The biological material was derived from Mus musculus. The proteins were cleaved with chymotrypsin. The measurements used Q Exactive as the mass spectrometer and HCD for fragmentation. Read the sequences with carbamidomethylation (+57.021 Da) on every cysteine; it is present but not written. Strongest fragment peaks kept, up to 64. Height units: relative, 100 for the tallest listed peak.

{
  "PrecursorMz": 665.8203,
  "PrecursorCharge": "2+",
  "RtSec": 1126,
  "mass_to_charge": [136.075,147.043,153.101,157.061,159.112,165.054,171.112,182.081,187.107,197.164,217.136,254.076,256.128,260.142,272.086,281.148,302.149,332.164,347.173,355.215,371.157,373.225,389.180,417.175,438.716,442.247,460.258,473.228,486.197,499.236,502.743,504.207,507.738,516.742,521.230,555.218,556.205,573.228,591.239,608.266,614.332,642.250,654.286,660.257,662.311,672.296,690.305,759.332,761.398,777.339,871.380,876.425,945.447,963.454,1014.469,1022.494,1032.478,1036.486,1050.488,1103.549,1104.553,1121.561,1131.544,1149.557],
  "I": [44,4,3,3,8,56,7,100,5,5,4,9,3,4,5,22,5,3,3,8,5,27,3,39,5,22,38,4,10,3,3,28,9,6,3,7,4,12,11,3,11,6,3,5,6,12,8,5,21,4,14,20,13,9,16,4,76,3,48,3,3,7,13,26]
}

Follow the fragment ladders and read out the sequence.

For precursor m/z 665.8203 and charge 2+: neutral mass 1329.626 Da.

y series, read from the C-terminus, starting from water plus a proton (19.018):
y1 182.081: +163.063 = Y
y2 281.148: +99.067 = V
y 871.380: +590.232 = a gap, not read here
MH+ - last y ion: 459.25 = a gap, not read here

b ladder, read from the N-terminal end, beginning with a proton (1.007):
b2 260.142: +259.135 = perhaps K + M (order unknown)
b3 373.225: +113.083 = L/I
b4 460.258: +87.033 = S
b6 614.332: +154.074 = perhaps G + P (order unknown)
b7 761.398: +147.066 = F
b8 876.425: +115.027 = D
b9 963.454: +87.029 = S
b10 1050.488: +87.034 = S
b11 1149.557: +99.069 = V
Whole peptide (MH+, less water) minus the last b ion: 163.07 = Y

From these steps alone: [gap 259.135]LS[gap 154.074]FDSSVY. Read L as L or I.

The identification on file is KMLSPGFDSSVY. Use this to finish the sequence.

The gap of 259.135 is KM, calculated 259.135.
The gap of 154.074 is PG, calculated 154.074.
Its calculated mass is 1329.627 Da, and the precursor gives 1329.626.

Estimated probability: 99%
Ion assignments:
m/z 136.075: imm(Y)
m/z 159.112: int(SV-28)
m/z 182.081: y1
m/z 187.107: int(SV)
m/z 260.142: b2
m/z 281.148: y2
m/z 302.149: int(PGF)
m/z 332.164: int(MLS)
m/z 355.215: b3-18
m/z 373.225: b3
m/z 389.180: int(SPGF)
m/z 417.175: int(PGFD)
m/z 438.716: b8^2
m/z 442.247: b4-18
m/z 460.258: b4
m/z 473.228: b9-18^2
m/z 504.207: int(PGFDS)
m/z 516.742: b10-18^2
m/z 591.239: int(PGFDSS)
m/z 614.332: b6
m/z 761.398: b7
m/z 871.380: y8
m/z 876.425: b8
m/z 945.447: b9-18
m/z 963.454: b9
m/z 1022.494: a10
m/z 1032.478: b10-18
m/z 1050.488: b10
m/z 1121.561: a11
m/z 1131.544: b11-18
m/z 1149.557: b11